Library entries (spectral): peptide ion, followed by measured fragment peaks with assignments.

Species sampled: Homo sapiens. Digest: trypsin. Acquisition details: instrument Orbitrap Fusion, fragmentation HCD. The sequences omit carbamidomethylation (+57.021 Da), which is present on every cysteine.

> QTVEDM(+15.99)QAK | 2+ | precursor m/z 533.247
119.082 / 19.67
129.102 / 3.26 "y1-H2O"
147.112 / 1.43 "y1"
173.091 / 1.42
183.112 / 2.02
186.087 / 2.12
195.076 / 17.14
200.139 / 1.69 "y2-H2O"
202.119 / 4.26 "a2"
212.103 / 5.22 "b2-H2O"
213.086 / 2.03 "b2-NH3"
223.107 / 1.49
230.113 / 100.00 "b2"
230.149 / 5.44
276.137 / 2.10
284.160 / 2.11
294.148 / 15.76
329.182 / 6.90 "b3"
345.175 / 1.88
398.203 / 1.45
409.135 / 1.94
409.176 / 3.05
427.145 / 4.27
461.246 / 4.65
473.718 / 1.47
494.208 / 1.50
503.245 / 3.91
510.221 / 2.67
567.244 / 6.63
574.182 / 1.83
576.273 / 4.97
604.294 / 8.20
620.265 / 1.62
622.294 / 4.30
638.278 / 5.47
656.288 / 28.96 "b6-CH4SO"
668.291 / 9.63
673.315 / 26.05 "y6-CH4SO"
687.304 / 1.61
702.276 / 4.79 "b6-H2O"
705.316 / 5.15
720.287 / 32.45 "b6"
721.362 / 1.35
737.313 / 35.45 "y6"
754.370 / 1.65
772.383 / 24.90 "y7-CH4SO"
776.354 / 3.05
804.401 / 1.76
836.381 / 29.79 "y7"
877.402 / 3.61
883.414 / 1.86
947.411 / 1.97
ID confidence: high, 90%

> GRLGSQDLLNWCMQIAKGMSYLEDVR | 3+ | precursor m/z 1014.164
129.102 / 12.68
130.065 / 7.61
133.043 / 5.18 "immonium C(cam)"
159.092 / 15.04 "immonium W"
175.119 / 9.87 "y1"
178.232 / 5.10
200.139 / 6.24 "AK internal"
260.106 / 4.03 "MQ internal"
274.187 / 88.38 "y2"
301.130 / 4.06 "NW internal"
389.215 / 7.60 "y3"
420.135 / 9.64 "CMQ internal"
461.160 / 5.46 "NWC internal"
501.231 / 4.53 "y4-NH3"
518.255 / 5.53 "y4"
599.303 / 7.54 "y10 2+"
612.312 / 4.28 "b11-NH3 2+"
620.824 / 7.75 "b11 2+"
631.339 / 5.36 "y5"
691.361 / 2.29 "y12 2+"
692.326 / 7.08 "b12-NH3 2+"
700.840 / 8.03 "b12 2+"
714.353 / 33.62 "b7"
766.360 / 5.76 "b13 2+"
794.404 / 7.20 "y6"
821.877 / 5.08 "b14-NH3 2+"
827.437 / 22.96 "b8"
830.392 / 4.24 "b14 2+"
878.419 / 3.72 "b15-NH3 2+"
881.435 / 17.66 "y7"
912.524 / 10.63 "a9"
924.413 / 5.45
940.520 / 32.20 "b9"
995.453 / 4.30 "y8-NH3"
1008.494 / 5.78 "precursor-NH3 3+"
1012.476 / 15.98 "y8"
1026.568 / 5.82 "a10"
1037.536 / 3.60 "b10-NH3"
1051.487 / 4.18 "y9-H2O"
1054.562 / 49.85 "b10"
1069.496 / 100.00 "y9"
1108.532 / 4.07
1180.592 / 7.95
1197.591 / 40.65 "y10"
1212.646 / 12.29 "a11"
1240.642 / 24.05 "b11"
1268.627 / 64.84 "y11"
1309.667 / 4.06
1372.676 / 5.83 "a12"
1381.711 / 22.28 "y12"
1384.151 / 17.13 "b24 2+"
1400.669 / 12.94 "b12"
1503.716 / 10.14 "a13"
1509.767 / 9.55 "y13"
1531.710 / 11.29 "b13"
1632.775 / 4.17
1640.800 / 8.89 "y14"
1659.778 / 10.83 "b14"
1744.862 / 5.42 "a15"
1772.866 / 7.18 "b15"
1800.832 / 3.62 "y15"
1815.881 / 4.35
1816.911 / 3.34
1843.883 / 6.60 "b16"
ID confidence: very high, 99%

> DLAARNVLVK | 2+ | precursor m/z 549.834
124.039 / 1.84
129.102 / 18.01 "y1-H2O"
130.065 / 1.64
130.086 / 20.22 "y1-NH3"
133.060 / 3.91
136.076 / 11.20
141.102 / 3.62
147.113 / 42.15 "y1"
169.096 / 4.68
178.230 / 3.32
183.149 / 5.07
201.123 / 26.29 "a2"
203.066 / 1.74
211.143 / 1.94
220.092 / 3.90
228.170 / 4.09 "y2-H2O"
229.118 / 13.97 "b2"
235.155 / 3.60
246.181 / 27.19 "y2"
274.187 / 8.47
300.155 / 4.76 "b3"
321.171 / 2.07 "b6 2+"
356.708 / 20.55
359.264 / 4.83 "y3"
370.706 / 14.25 "b7 2+"
406.608 / 4.65
413.252 / 4.35
427.248 / 3.36 "b8 2+"
435.779 / 6.35 "y8 2+"
484.300 / 2.03
492.321 / 15.61 "y9 2+"
498.139 / 2.81
500.183 / 1.69
512.293 / 3.59
514.237 / 3.55
527.289 / 1.73 "b5"
541.326 / 4.32 "precursor-NH3 2+"
625.377 / 4.73
631.341 / 5.05
641.335 / 18.76 "b6"
702.241 / 3.89
703.245 / 4.51
704.239 / 3.97
711.455 / 1.68 "y6-NH3"
712.408 / 10.57 "a7"
723.376 / 3.52 "b7-NH3"
724.446 / 3.34
738.460 / 4.94
740.404 / 66.29 "b7"
782.485 / 1.80 "y7-NH3"
799.515 / 5.87 "y7"
808.380 / 3.51
815.328 / 2.00
816.329 / 8.89
825.493 / 20.81 "a8"
837.525 / 3.71
853.487 / 100.00 "b8"
870.550 / 19.87 "y8"
895.412 / 5.28
924.561 / 33.05 "a9"
929.415 / 5.75
952.556 / 55.99 "b9"
969.578 / 1.71
970.569 / 5.64
ID confidence: very high, 99%

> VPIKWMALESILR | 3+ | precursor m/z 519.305
115.697 / 1.42
119.715 / 1.56
120.185 / 1.54
122.481 / 1.49
127.224 / 1.84
129.102 / 12.40
129.107 / 1.56
133.896 / 1.38
167.055 / 27.59
169.133 / 3.46 "a2"
175.118 / 7.95 "y1"
178.223 / 4.18
178.232 / 4.24
183.149 / 11.98
183.312 / 1.67
193.743 / 1.86
197.128 / 2.80 "b2"
211.144 / 1.99 "b4-NH3 2+"
223.063 / 3.90
239.094 / 3.92
245.114 / 2.08
281.052 / 2.19
288.202 / 11.14 "y2"
290.683 / 3.82
295.513 / 2.11
299.061 / 100.00
299.921 / 2.17
321.734 / 2.27
326.202 / 8.95
344.977 / 15.50
350.203 / 4.44
359.028 / 13.46
359.144 / 2.39
376.236 / 2.30
401.170 / 7.73
401.287 / 2.97 "y3"
402.173 / 24.37
406.746 / 7.77
415.036 / 25.17
480.613 / 3.33
486.282 / 3.35 "y12 3+"
488.318 / 41.63 "y4"
509.882 / 2.96
599.352 / 7.80 "y5-H2O"
601.715 / 2.49
617.361 / 45.36 "y5"
623.854 / 4.50 "y10 2+"
727.399 / 3.69 "PIKWMA internal"
728.925 / 3.03 "y12 2+"
730.442 / 17.57 "y6"
801.482 / 17.08 "y7"
826.467 / 8.52 "b7"
932.525 / 12.19 "y8"
939.555 / 3.92 "b8"
1118.602 / 21.39 "y9"
1246.697 / 3.96 "y10"
ID confidence: very high, 99%